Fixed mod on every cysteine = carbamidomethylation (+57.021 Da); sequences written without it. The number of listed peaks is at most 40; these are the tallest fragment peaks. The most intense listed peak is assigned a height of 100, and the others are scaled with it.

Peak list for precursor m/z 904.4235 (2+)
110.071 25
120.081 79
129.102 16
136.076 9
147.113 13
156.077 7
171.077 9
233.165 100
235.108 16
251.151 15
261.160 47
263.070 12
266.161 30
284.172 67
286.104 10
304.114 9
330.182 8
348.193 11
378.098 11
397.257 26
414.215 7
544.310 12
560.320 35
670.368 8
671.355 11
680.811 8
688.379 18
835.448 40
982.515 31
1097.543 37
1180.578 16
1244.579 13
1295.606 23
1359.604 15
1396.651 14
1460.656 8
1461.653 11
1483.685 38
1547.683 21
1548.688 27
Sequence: IFSTDM(+15.99)DFFQYLHK
Estimated probability: 0.99
PTMs: oxidation on M6 | Elemental formula: C85H118N18O24S | Calculated mass: 1806.8287 Da | Precursor error: +2.1 ppm | Matched intensity: 95% | Bonds covered: 12 of 13 | Residues whose order the peaks leave open: I1-F2
Fragment ions:
ion	m/z
y1	147.113
y2	284.172
y3	397.257
y4	560.320
y5	688.379
y6	835.448
y7	982.515
y8	1097.543
y9	1244.579
y10	1359.604
y11	1460.656
y12	1547.683
b2	261.160
b3	348.193
y1-H2O	129.102
y2-H2O	266.161
y5-NH3	671.355
y9-CH4SO	1180.578
y10-CH4SO	1295.606
y11-CH4SO	1396.651
y12-CH4SO	1483.685
b3-H2O	330.182
a2	233.165
internal FS	235.108
internal LH	251.151
internal DM(+15.99)	263.070
internal STD-H2O	286.104
internal STD	304.114
internal DM(+15.99)D	378.098
internal YLH	414.215
Imm-H	110.071
Imm-F	120.081
Imm-Y	136.076
y11 M+1	1461.653
y12 M+1	1548.688

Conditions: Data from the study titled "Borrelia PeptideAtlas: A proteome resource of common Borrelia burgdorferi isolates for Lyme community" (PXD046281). organism=Borreliella burgdorferi. Recorded for this sample: run type: fraction series; strain: B31-5A4; extract: total proteome, high pH reversed-phase fractionation; fraction: fraction 11.